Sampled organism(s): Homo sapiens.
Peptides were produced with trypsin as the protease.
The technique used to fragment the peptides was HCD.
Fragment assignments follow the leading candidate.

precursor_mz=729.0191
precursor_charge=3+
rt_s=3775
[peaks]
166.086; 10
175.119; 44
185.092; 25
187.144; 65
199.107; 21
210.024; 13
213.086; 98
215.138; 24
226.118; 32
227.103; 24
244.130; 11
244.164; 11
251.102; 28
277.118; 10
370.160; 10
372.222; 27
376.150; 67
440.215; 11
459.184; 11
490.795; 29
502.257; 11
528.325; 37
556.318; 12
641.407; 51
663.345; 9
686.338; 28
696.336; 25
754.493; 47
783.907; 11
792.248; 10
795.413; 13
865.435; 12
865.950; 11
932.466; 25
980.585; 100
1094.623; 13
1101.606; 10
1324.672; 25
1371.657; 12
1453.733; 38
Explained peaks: y3 at 372.222, int PDY at 376.150, y8^2+ at 490.795, y4 at 528.325, y5 at 641.407, y6 at 754.493, y13^2+ at 783.907, y14^2+ at 865.435, y8 at 980.585, y9 at 1094.623, y11 at 1324.672, y12 at 1453.733
Sequence: [Carbamyl]-AEPDYIEDDNPELIRPQK
Match probability: 99%
Molecular formula: C94H145N25O35
Protein match: Protein FAM107B (FAM107B, Q9H098)
Organism: Homo sapiens
Precursor neutral mass: 2184.035 Da